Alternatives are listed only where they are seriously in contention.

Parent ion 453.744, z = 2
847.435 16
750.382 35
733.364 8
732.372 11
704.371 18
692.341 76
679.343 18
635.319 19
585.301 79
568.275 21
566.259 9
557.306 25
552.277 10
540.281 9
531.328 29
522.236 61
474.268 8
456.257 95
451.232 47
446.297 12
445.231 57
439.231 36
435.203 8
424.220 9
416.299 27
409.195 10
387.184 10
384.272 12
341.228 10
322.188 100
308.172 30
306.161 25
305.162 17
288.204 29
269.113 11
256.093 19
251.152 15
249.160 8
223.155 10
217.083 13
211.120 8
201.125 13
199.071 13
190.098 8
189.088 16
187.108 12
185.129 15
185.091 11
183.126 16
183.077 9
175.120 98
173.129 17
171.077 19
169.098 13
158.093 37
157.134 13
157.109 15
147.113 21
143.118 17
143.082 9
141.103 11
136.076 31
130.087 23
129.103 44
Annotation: 175.120: y1 +R, 322.188: y2 +F, 451.232: y3 +E, 566.259: y4 +D, 679.343: y5 +L, 750.382: y6 +A, 341.228: b3 +RAL, 456.257: b4 +D, 585.301: b5 +E, 732.372: b6 +F, 157.109: y1-18, 158.093: y1-17, 305.162: y2-17, 211.120: b2-17, 439.231: b4-17, 568.275: b5-17, 557.306: a5, 704.371: a6, 445.231: prec-17(2+), 157.134: int. AL-28, 185.129: int. AL
Best candidate: RALDEFR - 99%
Calculated monoisotopic mass: 905.4719 Da | Explained intensity: 49% | Protein: Filensin (BFSP1, Q12934) | Position in protein: 118-124 | Observed mass: 905.473 Da | Order taken from the database: none

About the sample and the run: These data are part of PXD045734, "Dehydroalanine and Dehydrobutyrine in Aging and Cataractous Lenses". Organism: Homo sapiens. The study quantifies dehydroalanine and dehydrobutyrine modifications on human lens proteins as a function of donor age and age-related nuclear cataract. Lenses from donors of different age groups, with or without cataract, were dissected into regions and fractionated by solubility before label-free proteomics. Sample details: material: lens fiber cells; extract: urea-insoluble fraction. Proteins were cut into peptides with trypsin. The instrument was Q Exactive, and the fragmentation method was HCD.